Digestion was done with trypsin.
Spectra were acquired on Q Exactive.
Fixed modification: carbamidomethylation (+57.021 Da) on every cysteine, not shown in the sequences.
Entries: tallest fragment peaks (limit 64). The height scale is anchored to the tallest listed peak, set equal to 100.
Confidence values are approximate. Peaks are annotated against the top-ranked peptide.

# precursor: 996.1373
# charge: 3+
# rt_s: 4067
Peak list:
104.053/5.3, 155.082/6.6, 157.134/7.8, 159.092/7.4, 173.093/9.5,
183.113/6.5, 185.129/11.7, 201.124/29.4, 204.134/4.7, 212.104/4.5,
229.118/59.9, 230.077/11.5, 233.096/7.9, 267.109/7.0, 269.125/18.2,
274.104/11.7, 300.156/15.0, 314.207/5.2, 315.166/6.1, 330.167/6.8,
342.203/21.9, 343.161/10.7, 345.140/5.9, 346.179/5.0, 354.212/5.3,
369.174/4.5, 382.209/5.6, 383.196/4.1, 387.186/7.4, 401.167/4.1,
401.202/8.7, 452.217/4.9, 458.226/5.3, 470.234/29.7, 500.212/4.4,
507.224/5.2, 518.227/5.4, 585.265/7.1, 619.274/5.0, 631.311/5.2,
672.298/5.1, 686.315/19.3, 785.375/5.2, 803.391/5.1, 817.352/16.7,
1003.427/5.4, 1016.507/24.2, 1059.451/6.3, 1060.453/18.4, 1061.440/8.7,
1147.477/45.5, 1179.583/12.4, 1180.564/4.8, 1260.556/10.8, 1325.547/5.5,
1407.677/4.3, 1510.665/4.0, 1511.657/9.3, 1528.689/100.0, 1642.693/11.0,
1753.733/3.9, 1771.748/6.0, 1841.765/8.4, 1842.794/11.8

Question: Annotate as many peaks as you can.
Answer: [(1528.689, "y14"), (229.118, "b2"), (1147.477, "y10"), (470.234, "y4"), (201.124, "a2"), (342.203, "b3"), (686.315, "y6"), (1060.453, "y9"), (269.125, "int NPG"), (817.352, "y7"), (300.156, "int DIA"), (1842.794, "y17"), (274.104, "int TGD"), (185.129, "int IA"), (1260.556, "y11"), (173.093, "int AT"), (1511.657, "y14-NH3"), (401.202, "int DIAT"), (233.096, "int TM"), (157.134, "int IA-CO"), (159.092, "imm(W)"), (387.186, "int TGDL"), (585.265, "y5"), (267.109, "int HE"), (330.167, "int DLT"), (155.082, "int PG"), (315.166, "y3-H2O"), (1771.748, "y16"), (345.140, "int ATGD"), (382.209, "int PGNI"), (1003.427, "y8"), (104.053, "imm(M)"), (314.207, "a3"), (346.179, "int LTM"), (452.217, "y4-H2O"), (204.134, "y2"), (212.104, "int NP"), (1510.665, "y14-H2O"), (1753.733, "y16-H2O")]

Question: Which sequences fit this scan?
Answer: IDIATGDLTMIAENPGNISGWMTDHEGK
Estimated probability: 0.99
Likely interfering peptide: NDLGWDIYPEGLIECAK [z=2] - b2 230.077, b3 343.161, y4 507.224, y9 1016.507, y12 1407.677